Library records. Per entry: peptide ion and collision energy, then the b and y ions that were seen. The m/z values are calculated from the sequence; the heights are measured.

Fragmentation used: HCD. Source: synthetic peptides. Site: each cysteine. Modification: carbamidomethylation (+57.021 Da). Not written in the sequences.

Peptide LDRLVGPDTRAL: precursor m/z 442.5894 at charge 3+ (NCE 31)
132.10[220] = y1,203.14[30] = y2
229.12[40] = b2,249.66[40] = b4^2
336.69[870] = y6^2,359.24[80] = y3
365.20[170] = y7^2,385.22[310] = b3
460.29[970] = y4,498.30[410] = b4
549.32[230] = y10^2,562.31[40] = b10^2
575.31[1000] = y5,597.37[370] = b5
597.83[70] = b11^2,606.84[740] = y11^2
654.39[710] = b6,672.37[330] = y6
729.39[500] = y7,828.46[30] = y8

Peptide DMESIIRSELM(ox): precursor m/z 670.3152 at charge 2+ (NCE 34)
166.05[1000] = y1,247.07[700] = b2
279.14[390] = y2,376.12[280] = b3
463.15[160] = b4,576.23[50] = b5
651.31[430] = y5,764.40[870] = y6
877.48[330] = y7,964.51[710] = y8
1061.49[330] = b9,1093.56[330] = y9
1174.58[210] = b10

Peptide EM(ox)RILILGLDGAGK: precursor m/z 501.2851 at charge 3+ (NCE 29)
147.11[100] = y1,204.13[100] = y2
273.64[60] = b4^2,275.17[20] = y3
330.18[180] = b5^2,332.19[210] = y4
365.71[70] = y8^2,386.72[50] = b6^2
433.19[10] = b3,443.26[60] = b7^2
447.22[220] = y5,546.27[80] = b4
560.30[150] = y6,617.33[1000] = y7
659.35[420] = b5,730.41[470] = y8
772.44[470] = b6,843.49[60] = y9
942.54[50] = b8

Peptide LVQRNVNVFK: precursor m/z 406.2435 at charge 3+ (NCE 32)
147.11[810] = y1,213.16[131] = b2
294.18[1000] = y2,393.25[107] = y3
438.76[48] = y7^2,497.32[36] = b4
502.79[524] = y8^2,507.29[143] = y4
535.81[60] = b9^2,552.32[393] = y9^2
611.36[119] = b5,720.40[36] = y6
824.47[83] = b7

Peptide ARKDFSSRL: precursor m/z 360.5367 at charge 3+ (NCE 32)
132.10[40] = y1,228.15[130] = b2
236.14[330] = b4^2,288.20[50] = y2
305.17[20] = y5^2,309.67[50] = b5^2
356.24[180] = b3,375.24[560] = y3
462.27[1000] = y4,471.27[510] = b4
609.34[210] = y5,618.34[20] = b5
724.36[40] = y6

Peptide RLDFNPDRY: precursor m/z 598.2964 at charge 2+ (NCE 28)
182.08[70] = y1,270.19[80] = b2
338.18[930] = y2,385.22[820] = b3
507.76[340] = b8^2,532.29[80] = b4
550.26[90] = y4,646.33[440] = b5
664.30[60] = y5,811.37[890] = y6
858.41[1000] = b7,926.40[130] = y7
1039.48[140] = y8

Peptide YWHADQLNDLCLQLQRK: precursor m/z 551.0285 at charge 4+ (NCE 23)
337.14[65] = b5^2,401.17[97] = b6^2
457.71[65] = b7^2,467.59[32] = y11^3
473.27[97] = y7^2,514.73[32] = b8^2
529.81[161] = y8^2,572.25[32] = b9^2
587.32[355] = y9^2,617.99[32] = y15^3
644.35[1000] = y10^2,673.27[32] = b5
680.01[65] = y16^3,700.89[161] = y11^2
801.33[226] = b6,914.42[65] = b7

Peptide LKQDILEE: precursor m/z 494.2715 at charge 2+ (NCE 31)
148.06[1000] = y1,242.19[200] = b2
277.10[214] = y2,299.68[43] = b5^2
356.22[29] = b6^2,370.24[100] = b3
390.19[71] = y3,485.27[529] = b4
598.36[800] = b5,711.44[414] = b6
746.36[29] = y6,840.48[171] = b7
874.45[157] = y7

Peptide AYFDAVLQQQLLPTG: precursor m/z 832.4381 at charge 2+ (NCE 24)
177.09[30] = y2,235.11[30] = b2
274.14[1000] = y3,387.22[80] = y4
568.24[40] = b5,667.31[110] = b6
756.43[10] = y7,780.39[50] = b7
884.48[20] = y8,908.45[30] = b8
997.57[30] = y9,1036.51[30] = b9
1164.57[70] = b10,1277.65[130] = b11
1390.74[110] = b12

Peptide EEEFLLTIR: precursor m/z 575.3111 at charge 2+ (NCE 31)
175.12[140] = y1,259.09[160] = b2
288.20[130] = y2,381.75[20] = y6^2
388.14[90] = b3,389.25[610] = y3
502.33[1000] = y4,535.20[10] = b4
615.42[790] = y5,648.29[10] = b5
762.49[550] = y6,891.53[490] = y7
1020.57[20] = y8

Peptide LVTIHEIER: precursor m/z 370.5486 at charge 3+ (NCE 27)
175.12[70] = y1,213.16[60] = b2
304.16[20] = y2,342.18[1000] = y5^2
398.72[130] = y6^2,417.25[100] = y3
449.24[250] = y7^2,498.78[150] = y8^2
546.29[210] = y4,683.35[280] = y5
796.43[40] = y6,897.48[10] = y7